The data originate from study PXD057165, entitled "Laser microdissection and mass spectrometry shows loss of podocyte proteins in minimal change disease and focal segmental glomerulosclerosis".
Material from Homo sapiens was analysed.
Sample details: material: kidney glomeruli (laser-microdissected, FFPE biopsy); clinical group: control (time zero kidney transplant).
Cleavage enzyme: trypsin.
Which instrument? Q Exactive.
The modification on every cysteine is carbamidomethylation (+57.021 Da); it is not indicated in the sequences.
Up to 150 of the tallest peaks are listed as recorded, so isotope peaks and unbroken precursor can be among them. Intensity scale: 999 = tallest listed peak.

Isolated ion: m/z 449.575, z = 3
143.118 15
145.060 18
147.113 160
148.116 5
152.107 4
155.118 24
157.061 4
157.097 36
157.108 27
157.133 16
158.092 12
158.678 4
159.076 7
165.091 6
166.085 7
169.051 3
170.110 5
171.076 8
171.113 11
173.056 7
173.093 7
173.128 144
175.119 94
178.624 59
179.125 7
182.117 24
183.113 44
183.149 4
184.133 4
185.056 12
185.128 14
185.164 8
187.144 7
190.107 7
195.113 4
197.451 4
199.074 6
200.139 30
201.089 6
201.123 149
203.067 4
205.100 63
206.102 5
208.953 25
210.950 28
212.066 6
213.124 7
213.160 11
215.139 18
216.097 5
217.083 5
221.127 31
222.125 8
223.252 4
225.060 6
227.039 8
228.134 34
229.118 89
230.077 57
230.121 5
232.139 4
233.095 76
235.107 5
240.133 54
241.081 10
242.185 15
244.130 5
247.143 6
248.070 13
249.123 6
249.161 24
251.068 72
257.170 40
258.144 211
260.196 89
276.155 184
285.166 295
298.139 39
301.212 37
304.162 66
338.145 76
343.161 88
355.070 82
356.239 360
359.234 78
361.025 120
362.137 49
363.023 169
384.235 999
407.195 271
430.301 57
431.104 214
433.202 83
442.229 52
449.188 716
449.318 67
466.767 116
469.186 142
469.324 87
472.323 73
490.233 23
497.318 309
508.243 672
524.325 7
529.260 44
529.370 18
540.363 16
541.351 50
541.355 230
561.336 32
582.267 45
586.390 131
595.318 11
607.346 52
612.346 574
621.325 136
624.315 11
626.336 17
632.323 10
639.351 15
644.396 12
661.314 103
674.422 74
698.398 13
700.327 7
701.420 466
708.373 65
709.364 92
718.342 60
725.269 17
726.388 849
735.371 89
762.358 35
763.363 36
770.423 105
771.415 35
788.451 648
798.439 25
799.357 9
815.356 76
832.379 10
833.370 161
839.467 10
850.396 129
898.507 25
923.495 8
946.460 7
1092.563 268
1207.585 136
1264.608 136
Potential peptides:
- RQVLDNLTMEK (confidence 0.99)
Formula: C56H99N17O19S | Explained intensity: 52% | Cleavages seen: 9 of 10 | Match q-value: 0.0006 | Protein's organism: Homo sapiens | Neutral mass: 1345.703 Da | Order taken from the database: R1-Q2
Interpreted peaks:
147.113 y1
148.116 y1 iso1
185.164 int. VL-CO
187.144 int. LT-CO
200.139 int. QV-CO
201.123 int. LD-CO
205.100 int. TM-CO
206.102 int. TM-CO iso1
213.160 int. VL
215.139 int. LT
228.134 int. QV
229.118 int. LD
230.077 int. DN
230.121 int. LD iso1
233.095 int. TM
249.161 b4++
257.170 a2
258.144 y2-H2O
276.155 y2
285.166 b2
343.161 int. LDN
356.239 a3
362.137 int. TME
384.235 b3
407.195 y3
442.229 int. VLDN
469.324 a4
490.233 y4-H2O
497.318 b4
508.243 y4
595.318 b5-NH3
612.346 b5
621.325 y5
698.398 a6
708.373 b6-H2O
709.364 b6-NH3
718.342 y6-NH3
726.388 b6
735.371 y6
832.379 y7-H2O
833.370 y7-NH3
839.467 b7
850.396 y7
923.495 b8-NH3
946.460 y8-NH3